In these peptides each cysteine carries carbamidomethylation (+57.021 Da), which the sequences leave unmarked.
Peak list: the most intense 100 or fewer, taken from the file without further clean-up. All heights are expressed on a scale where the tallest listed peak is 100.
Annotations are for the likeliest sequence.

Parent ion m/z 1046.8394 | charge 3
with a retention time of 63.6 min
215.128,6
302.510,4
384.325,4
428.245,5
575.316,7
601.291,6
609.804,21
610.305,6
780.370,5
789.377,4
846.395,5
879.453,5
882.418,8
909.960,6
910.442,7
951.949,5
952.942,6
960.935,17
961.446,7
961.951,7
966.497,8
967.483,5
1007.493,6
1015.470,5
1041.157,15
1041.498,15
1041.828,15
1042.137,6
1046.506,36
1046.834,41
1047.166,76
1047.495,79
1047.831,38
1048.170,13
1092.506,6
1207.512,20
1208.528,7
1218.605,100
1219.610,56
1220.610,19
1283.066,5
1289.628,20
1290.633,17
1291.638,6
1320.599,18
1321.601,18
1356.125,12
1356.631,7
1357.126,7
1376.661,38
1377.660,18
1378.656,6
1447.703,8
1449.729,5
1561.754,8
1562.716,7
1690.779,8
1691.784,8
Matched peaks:
b(4)	428.25
b(5)	575.32
y(10)-NH3++	601.29
y(10)++	609.80
y(10)++ 13C	610.31
b(13)-H2O++	780.37
b(13)++	789.38
b(14)++	846.40
y(7)	879.45
y(16)++	909.96
b(17)-H2O++	951.95
b(17)++	960.94
y(17)++	966.50
y(8)	1007.49
y(18)-NH3++	1015.47
precursor-NH3+++	1041.16
precursor-NH3+++ 13C	1041.50
precursor-NH3+++ 13C2	1041.83
precursor+++	1046.83
precursor+++ 13C	1047.17
precursor+++ 13C2	1047.50
precursor+++ 13C3	1047.83
b(9)	1092.51
b(10)	1207.51
y(10)	1218.61
y(10) 13C	1219.61
y(10) 13C2	1220.61
y(11)	1289.63
y(11) 13C	1290.63
y(11) 13C2	1291.64
b(11)	1320.60
b(11) 13C	1321.60
y(23)++	1356.13
y(23)++ 13C	1356.63
y(23)++ 13C2	1357.13
y(12)	1376.66
y(12) 13C	1377.66
y(12) 13C2	1378.66
y(13)	1447.70
y(14)	1561.75
y(15)	1690.78
y(15) 13C	1691.78
Likeliest peptide: TPTKFDECLDIKENASAPNQSEFEVLR
Assignment confidence: 90%
Mods: only the fixed ones; Molecular formula: C135H212N36O48S; Monoisotopic mass: 3137.4975 Da; Error: -0.4 ppm; Bond coverage: 13 of 26; Taxon: Nasonia vitripennis; Observed mass: 3137.496 Da; Order taken from the database: T1-K4, D6-L9, P18-N19, S21-R27

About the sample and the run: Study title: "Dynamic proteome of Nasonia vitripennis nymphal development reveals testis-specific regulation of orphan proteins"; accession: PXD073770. This sample is of Nasonia vitripennis origin. Proteins were cut into peptides with trypsin. Instrument of acquisition: Q Exactive HF.